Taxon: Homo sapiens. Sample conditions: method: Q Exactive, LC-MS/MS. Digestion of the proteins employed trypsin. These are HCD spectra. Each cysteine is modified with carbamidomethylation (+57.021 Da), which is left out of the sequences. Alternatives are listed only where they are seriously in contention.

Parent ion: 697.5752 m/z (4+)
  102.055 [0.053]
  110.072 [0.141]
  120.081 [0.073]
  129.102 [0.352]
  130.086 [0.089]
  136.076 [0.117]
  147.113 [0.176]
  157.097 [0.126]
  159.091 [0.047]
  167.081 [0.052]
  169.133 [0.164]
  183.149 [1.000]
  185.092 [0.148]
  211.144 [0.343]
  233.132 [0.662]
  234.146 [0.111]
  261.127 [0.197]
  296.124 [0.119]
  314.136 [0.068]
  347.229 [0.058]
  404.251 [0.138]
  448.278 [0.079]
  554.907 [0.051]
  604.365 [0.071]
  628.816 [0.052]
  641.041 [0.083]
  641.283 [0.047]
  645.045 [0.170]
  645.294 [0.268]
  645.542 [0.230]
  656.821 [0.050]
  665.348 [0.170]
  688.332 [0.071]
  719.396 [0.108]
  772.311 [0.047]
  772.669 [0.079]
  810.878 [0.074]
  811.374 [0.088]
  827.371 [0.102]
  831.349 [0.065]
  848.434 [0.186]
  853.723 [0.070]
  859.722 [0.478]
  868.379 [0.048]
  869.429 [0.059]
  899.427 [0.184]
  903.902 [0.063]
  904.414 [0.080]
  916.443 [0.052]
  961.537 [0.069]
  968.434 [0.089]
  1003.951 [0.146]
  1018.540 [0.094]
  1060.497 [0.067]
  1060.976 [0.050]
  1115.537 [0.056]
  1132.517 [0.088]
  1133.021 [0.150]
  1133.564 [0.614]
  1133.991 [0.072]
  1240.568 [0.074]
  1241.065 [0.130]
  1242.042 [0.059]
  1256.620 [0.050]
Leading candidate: PLPSEGSLAEADHTAHEEMEAHTTVK
Confidence: 99%
Alternatives: none close
Modifications: none | Formula: C117H183N33O44S | Monoisotopic mass: 2786.2817 Da | Precursor mass error: -3.6 ppm | Backbone bonds with an ion: 13 of 25 | Protein's organism: Homo sapiens
Assigned peaks:
183.149: a2
859.722: y24+++
129.102: y1-H2O
211.144: b2
645.294: y24++++ isotope
645.542: y24++++ 2nd isotope
899.427: y8-NH3
147.113: y1
645.045: y24++++
1133.021: y21++ isotope
1003.951: y18++
110.072: imm H
1241.065: y23++ isotope
296.124: PSE-H2O internal
827.371: y23+++
968.434: y17++
130.086: y1-NH3
1132.517: y21++
811.374: y14++ isotope
448.278: y4
1240.568: y23++
810.878: y14++
314.136: PSE internal
1060.497: y19++
903.902: y16++
347.229: y3
102.055: imm E
916.443: y8
868.379: y15++